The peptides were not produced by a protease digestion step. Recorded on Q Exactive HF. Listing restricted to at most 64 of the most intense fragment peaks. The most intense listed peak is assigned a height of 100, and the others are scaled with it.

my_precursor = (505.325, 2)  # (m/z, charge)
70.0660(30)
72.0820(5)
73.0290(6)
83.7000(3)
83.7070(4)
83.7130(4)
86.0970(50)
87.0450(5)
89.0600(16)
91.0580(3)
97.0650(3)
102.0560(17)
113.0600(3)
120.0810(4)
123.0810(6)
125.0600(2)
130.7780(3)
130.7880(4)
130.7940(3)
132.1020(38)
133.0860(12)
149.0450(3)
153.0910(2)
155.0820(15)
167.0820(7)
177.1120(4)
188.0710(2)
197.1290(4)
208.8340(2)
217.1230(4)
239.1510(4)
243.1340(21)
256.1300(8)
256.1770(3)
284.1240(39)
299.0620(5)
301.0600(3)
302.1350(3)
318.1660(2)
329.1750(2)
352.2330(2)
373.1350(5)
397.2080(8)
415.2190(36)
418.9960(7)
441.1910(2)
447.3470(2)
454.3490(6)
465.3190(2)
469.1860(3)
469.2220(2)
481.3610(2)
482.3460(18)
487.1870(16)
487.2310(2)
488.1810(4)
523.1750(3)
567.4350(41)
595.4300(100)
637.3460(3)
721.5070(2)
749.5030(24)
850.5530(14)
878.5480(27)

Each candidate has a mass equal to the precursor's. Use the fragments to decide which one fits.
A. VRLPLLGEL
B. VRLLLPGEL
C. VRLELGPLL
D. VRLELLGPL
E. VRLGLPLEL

B, namely VRLLLPGEL. Tally of matched b and y ions: 5 for A, 8 for B, 3 for C, 3 for D and 4 for E.

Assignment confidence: near certain
Annotated peaks: 132.1020 [y1], 318.1660 [y3], 415.2190 [y4], 256.1770 [b2], 482.3460 [b4], 595.4300 [b5], 749.5030 [b7], 878.5480 [b8], 243.1340 [y2-H2O], 397.2080 [y4-H2O], 239.1510 [b2-NH3], 352.2330 [b3-NH3], 465.3190 [b4-NH3], 454.3490 [a4], 567.4350 [a5], 721.5070 [a7], 850.5530 [a8], 155.0820 [internal-PG], 284.1240 [internal-PGE], 70.0660 [immonium P], 72.0820 [immonium V], 86.0970 [immonium L/I], 102.0560 [immonium E]